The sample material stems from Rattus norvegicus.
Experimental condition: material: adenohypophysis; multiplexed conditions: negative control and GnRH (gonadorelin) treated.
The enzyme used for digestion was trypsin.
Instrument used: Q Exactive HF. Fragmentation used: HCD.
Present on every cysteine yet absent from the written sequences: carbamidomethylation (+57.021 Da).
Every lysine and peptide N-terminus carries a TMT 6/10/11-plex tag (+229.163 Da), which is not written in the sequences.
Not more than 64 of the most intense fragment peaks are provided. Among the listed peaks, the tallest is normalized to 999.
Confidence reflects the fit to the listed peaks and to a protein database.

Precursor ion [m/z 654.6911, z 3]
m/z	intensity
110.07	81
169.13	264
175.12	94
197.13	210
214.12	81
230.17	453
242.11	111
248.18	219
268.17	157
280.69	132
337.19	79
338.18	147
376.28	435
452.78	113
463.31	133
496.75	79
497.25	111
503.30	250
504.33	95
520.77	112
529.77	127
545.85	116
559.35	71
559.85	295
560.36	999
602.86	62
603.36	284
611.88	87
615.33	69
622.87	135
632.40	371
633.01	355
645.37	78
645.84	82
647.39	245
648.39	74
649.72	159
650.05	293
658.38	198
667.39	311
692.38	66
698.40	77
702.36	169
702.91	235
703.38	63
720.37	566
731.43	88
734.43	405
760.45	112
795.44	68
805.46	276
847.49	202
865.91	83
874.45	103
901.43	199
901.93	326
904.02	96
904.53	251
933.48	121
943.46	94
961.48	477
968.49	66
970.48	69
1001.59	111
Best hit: AASSSSPGSPVASSPSK
Conf.: 99%
Mods: only the fixed ones
Formula: C77[13C]8H142N20[15N]2O30
Calculated mass: 1961.0471 Da
Precursor error: +2.2 ppm
Share of listed intensity explained: 44%
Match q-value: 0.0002
Source protein: Golgi brefeldin A resistant guanine nucleotide exchange factor 1 (Gbf1, F1M8X9)
Location: 1779-1795
Observed mass: 1961.051 Da
Annotation:
* 230.17 = tag ion
* 242.11 = int SPG
* 268.17 = int PVA
* 280.69 = y3^2
* 376.28 = y1
* 463.31 = y2
* 560.36 = y3
* 615.33 = b5-H2O
* 647.39 = y4
* 692.38 = a6
* 702.36 = b6-H2O
* 720.37 = b6
* 734.43 = y5
* 805.46 = y6
* 874.45 = b8
* 904.53 = y7
* 933.48 = a9
* 943.46 = b9-H2O
* 961.48 = b9
* 1001.59 = y8